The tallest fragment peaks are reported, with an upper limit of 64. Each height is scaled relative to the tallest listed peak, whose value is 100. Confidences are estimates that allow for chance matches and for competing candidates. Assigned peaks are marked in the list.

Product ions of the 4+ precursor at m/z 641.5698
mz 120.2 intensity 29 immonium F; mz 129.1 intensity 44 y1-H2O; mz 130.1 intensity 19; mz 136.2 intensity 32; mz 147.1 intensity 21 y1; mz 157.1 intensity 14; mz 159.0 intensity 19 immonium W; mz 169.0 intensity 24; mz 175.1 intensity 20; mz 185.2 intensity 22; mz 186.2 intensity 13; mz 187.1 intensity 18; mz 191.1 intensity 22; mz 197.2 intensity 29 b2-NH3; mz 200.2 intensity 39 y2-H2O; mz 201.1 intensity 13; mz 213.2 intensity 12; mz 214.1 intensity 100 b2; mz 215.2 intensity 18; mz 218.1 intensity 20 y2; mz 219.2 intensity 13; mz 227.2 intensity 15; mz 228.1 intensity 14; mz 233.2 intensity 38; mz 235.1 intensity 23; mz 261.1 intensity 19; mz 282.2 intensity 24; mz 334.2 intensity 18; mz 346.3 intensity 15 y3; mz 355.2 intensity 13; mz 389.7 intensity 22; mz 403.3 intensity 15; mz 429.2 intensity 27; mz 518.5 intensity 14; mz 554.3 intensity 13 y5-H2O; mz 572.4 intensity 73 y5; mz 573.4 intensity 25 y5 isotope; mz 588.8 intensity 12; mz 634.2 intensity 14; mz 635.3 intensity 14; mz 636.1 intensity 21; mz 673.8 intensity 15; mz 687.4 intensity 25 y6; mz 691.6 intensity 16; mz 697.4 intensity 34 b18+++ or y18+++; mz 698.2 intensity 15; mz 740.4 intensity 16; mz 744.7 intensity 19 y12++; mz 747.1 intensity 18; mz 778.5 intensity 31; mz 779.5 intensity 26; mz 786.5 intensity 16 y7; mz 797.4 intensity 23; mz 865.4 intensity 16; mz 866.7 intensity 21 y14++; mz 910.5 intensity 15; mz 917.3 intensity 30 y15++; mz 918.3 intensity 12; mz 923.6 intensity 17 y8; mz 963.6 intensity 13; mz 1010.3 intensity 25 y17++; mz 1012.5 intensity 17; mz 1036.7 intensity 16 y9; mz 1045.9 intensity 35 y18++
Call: VNLFADATEDHQWIHVDPEKAK, confident, 99%
Modifications: none; Molecular formula: C115H171N31O36; Monoisotopic mass: 2562.2503 Da; Precursor mass error: -0.1 ppm; Matched intensity: 46%; Bonds covered: 14 of 21; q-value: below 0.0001; Protein's organism: Mycolicibacterium smegmatis

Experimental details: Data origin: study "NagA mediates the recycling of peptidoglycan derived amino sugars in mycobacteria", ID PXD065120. Derived from Mycolicibacterium smegmatis. Cleaved with trypsin. Mass spectrometer: Orbitrap Fusion. Fragment tolerance: 0.5 m/z.